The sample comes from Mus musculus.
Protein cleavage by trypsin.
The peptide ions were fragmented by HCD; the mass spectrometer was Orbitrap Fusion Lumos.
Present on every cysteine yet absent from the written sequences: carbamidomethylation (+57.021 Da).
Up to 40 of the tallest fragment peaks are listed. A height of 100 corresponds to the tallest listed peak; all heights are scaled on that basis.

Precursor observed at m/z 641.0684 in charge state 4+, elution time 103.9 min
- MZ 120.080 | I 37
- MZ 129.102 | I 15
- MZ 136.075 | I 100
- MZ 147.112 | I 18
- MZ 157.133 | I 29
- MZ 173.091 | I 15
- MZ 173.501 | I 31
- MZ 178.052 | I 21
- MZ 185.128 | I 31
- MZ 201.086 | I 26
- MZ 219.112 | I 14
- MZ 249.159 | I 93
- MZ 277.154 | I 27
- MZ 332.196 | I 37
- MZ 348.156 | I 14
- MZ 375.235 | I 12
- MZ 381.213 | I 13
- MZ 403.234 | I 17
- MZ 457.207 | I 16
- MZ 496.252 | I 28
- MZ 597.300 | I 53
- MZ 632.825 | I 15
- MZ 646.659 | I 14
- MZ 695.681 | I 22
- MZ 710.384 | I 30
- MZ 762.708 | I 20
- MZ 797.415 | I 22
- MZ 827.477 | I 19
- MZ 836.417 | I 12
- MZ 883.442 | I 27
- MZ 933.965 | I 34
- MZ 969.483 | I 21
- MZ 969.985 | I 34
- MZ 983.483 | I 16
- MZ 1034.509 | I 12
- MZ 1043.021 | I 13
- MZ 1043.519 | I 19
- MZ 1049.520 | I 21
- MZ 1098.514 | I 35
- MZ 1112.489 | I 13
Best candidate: YLAEFATGN(+0.98)DRKEAAENSLVAYK
Match confidence: likely, 80%
Also possible: YLAEFATGNDRKEAAEN(+0.98)SLVAYK (long shot, 5%)
Localization is not certain.
Species: Mus musculus | Measured neutral mass: 2560.244 Da
Fragment assignments (best match): 120.080 = F immonium; 129.102 = y1-H2O; 136.075 = Y immonium; 147.112 = y1; 157.133 = int. LA-CO; 173.091 = int. AT; 185.128 = int. LA; 201.086 = int. AE; 219.112 = int. FA; 249.159 = a2; 277.154 = b2; 348.156 = int. AEF; 381.213 = y3; 646.659 = y18+++; 695.681 = y19+++; 797.415 = y14++; 883.442 = y16++; 933.965 = y17++; 969.483 = y18++; 969.985 = y18++ 13C; 1034.509 = y19-NH3++; 1043.021 = y19++; 1043.519 = y19++ 13C